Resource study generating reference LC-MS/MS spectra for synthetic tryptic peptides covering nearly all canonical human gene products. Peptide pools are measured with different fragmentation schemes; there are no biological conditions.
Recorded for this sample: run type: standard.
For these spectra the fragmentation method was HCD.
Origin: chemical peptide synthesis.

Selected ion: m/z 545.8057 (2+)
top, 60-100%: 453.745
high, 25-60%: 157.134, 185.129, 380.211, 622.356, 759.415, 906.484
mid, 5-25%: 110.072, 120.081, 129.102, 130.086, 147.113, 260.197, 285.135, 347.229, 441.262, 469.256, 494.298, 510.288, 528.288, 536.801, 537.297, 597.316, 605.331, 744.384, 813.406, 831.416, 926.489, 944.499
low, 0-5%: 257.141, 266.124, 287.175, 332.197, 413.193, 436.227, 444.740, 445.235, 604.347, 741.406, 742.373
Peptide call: ALFHQFSLK
Assignment confidence: 0.99
Mods: none
Elemental formula: C53H79N13O12
Calculated mass: 1089.5971 Da
Observed mass: 1089.597 Da
Order not fixed by the main ion series: none
Matched peaks: immonium H = 110.072, immonium F = 120.081, y(1)-H2O = 129.102, y(1)-NH3 = 130.086, y(1) = 147.113, a(2) = 157.134, b(2) = 185.129, internal FH-CO = 257.141, y(2) = 260.197, internal HQ = 266.124, internal FH = 285.135, b(3) = 332.197, y(3) = 347.229, y(6)(2+) = 380.211, internal FHQ = 413.193, a(4) = 441.262, y(7)-H2O(2+) = 444.740, y(7)-NH3(2+) = 445.235, y(7)(2+) = 453.745, b(4) = 469.256, y(4) = 494.298, y(8)(2+) = 510.288, p-H2O(2+) = 536.801, p-NH3(2+) = 537.297, b(5) = 597.316, y(5)-H2O = 604.347, y(5)-NH3 = 605.331, y(5) = 622.356, y(6)-H2O = 741.406, b(6) = 744.384, y(6) = 759.415, b(7)-H2O = 813.406, b(7) = 831.416, y(7) = 906.484, b(8)-H2O = 926.489, b(8) = 944.499